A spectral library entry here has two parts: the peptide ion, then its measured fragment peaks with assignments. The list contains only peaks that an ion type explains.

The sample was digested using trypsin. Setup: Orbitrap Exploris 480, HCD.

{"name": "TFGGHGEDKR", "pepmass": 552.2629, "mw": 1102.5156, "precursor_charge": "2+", "mzs": [110.071,112.087,120.080,158.093,167.092,175.118,177.102,195.087,205.097,221.128,249.123,252.107,286.187,303.213,306.143,309.130,371.184,399.695,418.242,419.197,428.205,439.156,472.229,492.734,493.230,500.222,501.740,530.251,539.233,543.261,557.243,587.275,604.303,686.284,741.361,783.301,798.381,801.314,838.385,855.403,1002.473], "intensities": [13,2,9,2,2,29,5,5,2,71,10,6,2,100,3,2,23,8,4,5,35,9,9,3,2,7,21,2,2,9,2,2,34,2,10,6,9,22,3,59,2], "label": ["imm(H)","imm(R-NH3)","imm(F)","y1-NH3+","GH-CO internal","y1+","FG-CO internal","GH internal","FG internal","a2+","b2+","GGH internal","y2-NH3+","y2+","b3+","GGHG internal","y6++","y7++","y3+","y8-H2O++","y8++","HGED internal","a5+","y9-H2O++","y9-NH3++","b5+","y9++","y4-NH3+","b6-H2O+","parent-H2O++","b6+","y5-NH3+","y5+","b7+","y6+","b8-H2O+","y7+","b8+","y8-NH3+","y8+","y9+"]}
Chance of being right: 99%